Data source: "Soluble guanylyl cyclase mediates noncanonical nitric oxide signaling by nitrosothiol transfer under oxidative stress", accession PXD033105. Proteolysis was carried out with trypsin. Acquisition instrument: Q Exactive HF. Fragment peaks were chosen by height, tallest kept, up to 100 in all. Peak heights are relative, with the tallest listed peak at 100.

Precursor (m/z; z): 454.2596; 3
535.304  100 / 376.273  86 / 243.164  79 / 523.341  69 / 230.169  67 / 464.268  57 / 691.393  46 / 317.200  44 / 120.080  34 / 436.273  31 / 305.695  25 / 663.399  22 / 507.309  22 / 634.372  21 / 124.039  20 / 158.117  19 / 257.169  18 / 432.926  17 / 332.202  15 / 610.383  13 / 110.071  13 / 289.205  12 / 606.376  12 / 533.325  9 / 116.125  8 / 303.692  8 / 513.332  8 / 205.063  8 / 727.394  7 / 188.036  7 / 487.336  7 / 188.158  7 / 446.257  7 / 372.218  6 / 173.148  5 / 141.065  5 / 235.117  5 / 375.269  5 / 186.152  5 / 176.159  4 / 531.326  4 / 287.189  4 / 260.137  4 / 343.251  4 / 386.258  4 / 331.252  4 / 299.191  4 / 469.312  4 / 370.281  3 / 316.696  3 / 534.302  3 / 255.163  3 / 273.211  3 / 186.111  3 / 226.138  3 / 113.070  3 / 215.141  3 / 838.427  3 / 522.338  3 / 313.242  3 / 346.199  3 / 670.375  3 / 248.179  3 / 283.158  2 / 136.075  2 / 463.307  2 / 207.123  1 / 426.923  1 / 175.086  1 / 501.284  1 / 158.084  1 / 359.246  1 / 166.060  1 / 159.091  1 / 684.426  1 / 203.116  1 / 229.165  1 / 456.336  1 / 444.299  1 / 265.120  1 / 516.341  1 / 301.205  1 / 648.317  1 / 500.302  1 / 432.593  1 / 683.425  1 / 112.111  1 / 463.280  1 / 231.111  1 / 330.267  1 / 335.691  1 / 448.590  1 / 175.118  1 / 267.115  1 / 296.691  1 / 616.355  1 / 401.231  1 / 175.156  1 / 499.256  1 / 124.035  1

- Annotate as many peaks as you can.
  y(1) +K[+229.1629] 376.273
y(2) +F 523.341
y(3) +M[+15.9949] 670.375
y(3)(2+) 335.691
y(4) +G 727.394
b(1) +[+229.1629]-S 317.200
b(2) +F 464.268
b(3) +A 535.304
b(4) +V 634.372
b(5) +G 691.393
b(6) +M[+15.9949] 838.427
y(1)-17 359.246
y(3)-64(2+) 303.692
b(2)-18 446.257
a(1) 289.205
a(2) 436.273
a(3) 507.309
a(4) 606.376
a(5) 663.399
parent-64(3+) 432.926
int(GM[+15.9949]) 205.063
immonium F 120.080
tag ion 230.169

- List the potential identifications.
  [+229.1629]-SFAVGM[+15.9949]FK[+229.1629] [very high]

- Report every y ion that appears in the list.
  y1, y2, y3 and y4.

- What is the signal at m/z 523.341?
  For m/z 523.341, the assignment is y(2): the last 2 residues (FK), charge 1+.

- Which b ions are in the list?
  b1, b2, b3, b4, b5 and b6.

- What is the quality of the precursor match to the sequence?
  By calculation the m/z is 454.2615, which means an error of -4.2 ppm.